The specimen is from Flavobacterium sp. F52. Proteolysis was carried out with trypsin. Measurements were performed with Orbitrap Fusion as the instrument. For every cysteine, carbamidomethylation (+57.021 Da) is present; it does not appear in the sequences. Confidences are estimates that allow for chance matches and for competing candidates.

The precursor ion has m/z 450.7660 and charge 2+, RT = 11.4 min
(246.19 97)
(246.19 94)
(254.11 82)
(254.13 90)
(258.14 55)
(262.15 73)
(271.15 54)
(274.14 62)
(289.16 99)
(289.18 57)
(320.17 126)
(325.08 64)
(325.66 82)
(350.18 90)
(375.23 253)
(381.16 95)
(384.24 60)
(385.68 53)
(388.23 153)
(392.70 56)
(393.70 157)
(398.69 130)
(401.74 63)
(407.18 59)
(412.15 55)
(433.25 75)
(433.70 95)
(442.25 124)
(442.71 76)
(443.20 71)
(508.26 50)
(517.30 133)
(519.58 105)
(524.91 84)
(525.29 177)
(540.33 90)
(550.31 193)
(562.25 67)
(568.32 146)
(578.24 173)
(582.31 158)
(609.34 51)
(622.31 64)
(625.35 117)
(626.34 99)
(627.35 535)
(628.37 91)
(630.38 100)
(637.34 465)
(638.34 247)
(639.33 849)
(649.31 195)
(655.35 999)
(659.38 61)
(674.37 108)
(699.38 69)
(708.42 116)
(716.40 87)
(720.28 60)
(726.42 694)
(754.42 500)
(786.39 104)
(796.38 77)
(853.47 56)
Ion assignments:
655.35,b6
726.42,a7
627.35,a6
754.42,b7
637.34,b6-H2O
638.34,b6-NH3
550.31,b5-H2O
568.32,b5
517.30,y5
442.25,precursor-NH3++
630.38,y6
246.19,y2
254.13,b2-NH3
274.14,internal SSV
384.24,b3
271.15,b2
What it could be:
1) NRLPSSVK	high
PTMs: none; Calculated monoisotopic mass: 899.5189 Da; Neutral mass: 899.517 Da; Order not shown by the fragments: N1-R2, P4-S5
Probably co-isolated: NFGGHVGGR (2+), giving y3 289.16, y4 388.23, y5 525.29, y6 582.31, y7 639.33, y8 786.39